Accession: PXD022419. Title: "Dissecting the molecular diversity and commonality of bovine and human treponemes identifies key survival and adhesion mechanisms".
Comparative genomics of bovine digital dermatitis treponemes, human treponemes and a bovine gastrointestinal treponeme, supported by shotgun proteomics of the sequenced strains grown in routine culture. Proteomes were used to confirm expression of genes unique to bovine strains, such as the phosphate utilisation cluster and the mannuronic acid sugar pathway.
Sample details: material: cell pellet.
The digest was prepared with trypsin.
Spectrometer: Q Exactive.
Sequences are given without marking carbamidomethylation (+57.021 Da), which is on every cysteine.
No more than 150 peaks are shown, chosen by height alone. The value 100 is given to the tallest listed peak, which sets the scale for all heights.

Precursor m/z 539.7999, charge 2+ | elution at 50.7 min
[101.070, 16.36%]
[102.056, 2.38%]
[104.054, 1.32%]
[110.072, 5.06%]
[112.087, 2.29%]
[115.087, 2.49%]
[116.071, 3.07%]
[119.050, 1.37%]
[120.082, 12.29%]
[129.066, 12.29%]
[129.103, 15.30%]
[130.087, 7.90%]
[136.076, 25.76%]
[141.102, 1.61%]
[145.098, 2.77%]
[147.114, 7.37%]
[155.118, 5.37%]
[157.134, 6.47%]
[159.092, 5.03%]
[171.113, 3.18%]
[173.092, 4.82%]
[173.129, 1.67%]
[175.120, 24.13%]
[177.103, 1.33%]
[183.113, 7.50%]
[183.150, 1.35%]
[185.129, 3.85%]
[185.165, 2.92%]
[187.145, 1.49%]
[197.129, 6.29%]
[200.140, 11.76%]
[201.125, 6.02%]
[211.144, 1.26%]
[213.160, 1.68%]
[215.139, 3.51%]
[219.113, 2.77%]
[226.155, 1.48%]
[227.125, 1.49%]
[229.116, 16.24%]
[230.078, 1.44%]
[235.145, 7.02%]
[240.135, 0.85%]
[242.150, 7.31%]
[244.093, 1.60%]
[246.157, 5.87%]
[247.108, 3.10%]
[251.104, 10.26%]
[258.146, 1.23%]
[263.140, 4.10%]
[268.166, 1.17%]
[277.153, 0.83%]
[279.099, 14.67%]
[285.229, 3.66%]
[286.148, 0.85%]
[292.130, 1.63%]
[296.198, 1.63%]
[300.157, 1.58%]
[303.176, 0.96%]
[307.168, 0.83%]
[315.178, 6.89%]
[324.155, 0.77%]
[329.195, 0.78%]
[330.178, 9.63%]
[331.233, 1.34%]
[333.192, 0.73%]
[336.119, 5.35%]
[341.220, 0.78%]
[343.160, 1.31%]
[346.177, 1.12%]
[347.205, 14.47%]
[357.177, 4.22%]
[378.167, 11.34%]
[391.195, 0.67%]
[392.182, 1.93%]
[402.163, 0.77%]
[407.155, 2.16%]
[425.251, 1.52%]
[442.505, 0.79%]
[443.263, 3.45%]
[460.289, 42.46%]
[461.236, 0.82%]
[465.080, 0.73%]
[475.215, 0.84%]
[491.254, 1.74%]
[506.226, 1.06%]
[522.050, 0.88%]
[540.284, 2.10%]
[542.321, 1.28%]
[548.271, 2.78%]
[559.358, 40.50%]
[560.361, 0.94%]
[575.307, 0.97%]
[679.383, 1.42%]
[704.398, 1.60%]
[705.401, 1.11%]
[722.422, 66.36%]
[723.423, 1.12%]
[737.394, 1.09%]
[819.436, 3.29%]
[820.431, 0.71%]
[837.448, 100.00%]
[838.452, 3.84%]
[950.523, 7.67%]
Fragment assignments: 175.120 y1, 246.157 y2, 347.205 y3, 460.289 y4, 559.358 y5, 722.422 y6, 837.448 y7, 129.066 b2, 242.150 b3, 357.177 b4, 329.195 y3-H2O, 330.178 y3-NH3, 443.263 y4-NH3, 819.436 y7-H2O, 101.070 a2, 145.098 internal TA-CO, 157.134 internal AI-CO, 173.092 internal TA, 185.129 internal AI, 185.165 internal VL-CO, 187.145 internal LT-CO, 197.129 internal LT-H2O, 213.160 internal VL, 215.139 internal LT, 235.145 internal YV-CO, 251.104 internal DY-CO, 263.140 internal YV, 279.099 internal DY, 300.157 internal AID, 378.167 internal DYV, 392.182 internal IDY, 491.254 internal IDYV, 112.087 imm(R-NH3), 136.076 imm(Y), 560.361 y5 isotope, 723.423 y6 isotope, 838.452 y7 isotope
Hits:
1) GAIDYVLTAR, probability 0.99
Formula: C48H79N13O15 | Mass error: +3.1 ppm | Explained intensity: 71% | Bonds covered: 8 of 9 | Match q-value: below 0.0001 | Precursor neutral mass: 1077.585 Da | Residues the ladder does not order: G1-A2